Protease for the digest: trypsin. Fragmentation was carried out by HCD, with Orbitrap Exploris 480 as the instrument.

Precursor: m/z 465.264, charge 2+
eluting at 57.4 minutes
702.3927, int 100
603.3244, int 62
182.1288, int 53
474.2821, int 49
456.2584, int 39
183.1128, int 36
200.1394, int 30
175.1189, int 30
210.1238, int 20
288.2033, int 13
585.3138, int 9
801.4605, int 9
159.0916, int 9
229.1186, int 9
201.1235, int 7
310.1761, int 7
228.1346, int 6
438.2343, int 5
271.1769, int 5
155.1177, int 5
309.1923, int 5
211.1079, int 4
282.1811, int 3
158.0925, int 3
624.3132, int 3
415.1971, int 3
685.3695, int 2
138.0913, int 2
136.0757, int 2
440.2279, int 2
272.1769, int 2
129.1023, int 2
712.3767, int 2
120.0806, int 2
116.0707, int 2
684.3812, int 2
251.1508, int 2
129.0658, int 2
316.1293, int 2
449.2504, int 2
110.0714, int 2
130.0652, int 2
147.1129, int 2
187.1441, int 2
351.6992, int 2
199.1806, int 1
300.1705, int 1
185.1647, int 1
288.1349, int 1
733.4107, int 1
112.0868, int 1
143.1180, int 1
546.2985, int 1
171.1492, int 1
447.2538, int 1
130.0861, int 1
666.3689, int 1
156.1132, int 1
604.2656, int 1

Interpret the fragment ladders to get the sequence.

The precursor ion (m/z 465.264, charge 2+) has a neutral mass of 928.513 Da.

y ions in order from the C-terminus, measured from water plus a proton (19.018):
y1 175.1189: +156.1011 = R
y2 288.2033: +113.0844 = L/I
y3 474.2821: +186.0788 = W
y4 603.3244: +129.0423 = E
y5 702.3927: +99.0683 = V
y6 801.4605: +99.0678 = V
From the end of the y ladder to the whole peptide (MH+): 128.06 = Q

The peptide in the match is QVVEWLR, at 928.513 Da by calculation. The ladders do not distinguish L from I.

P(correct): 99%
Peak annotations:
mz,ion
175.12,y1
288.20,y2
474.28,y3
603.32,y4
702.39,y5
351.70,y5 2+
801.46,y6
228.13,b2
158.09,y1-NH3
271.18,y2-NH3
585.31,y4-H2O
684.38,y5-H2O
685.37,y5-NH3
210.12,b2-H2O
211.11,b2-NH3
309.19,b3-H2O
310.18,b3-NH3
438.23,b4-H2O
624.31,b5-H2O
200.14,a2
456.26,precursor-H2O 2+
201.12,int VE-CO
229.12,int VE
272.18,int WL-CO
288.13,int EW-CO
300.17,int WL
316.13,int EW
415.20,int VEW
112.09,imm(R-NH3)
159.09,imm(W)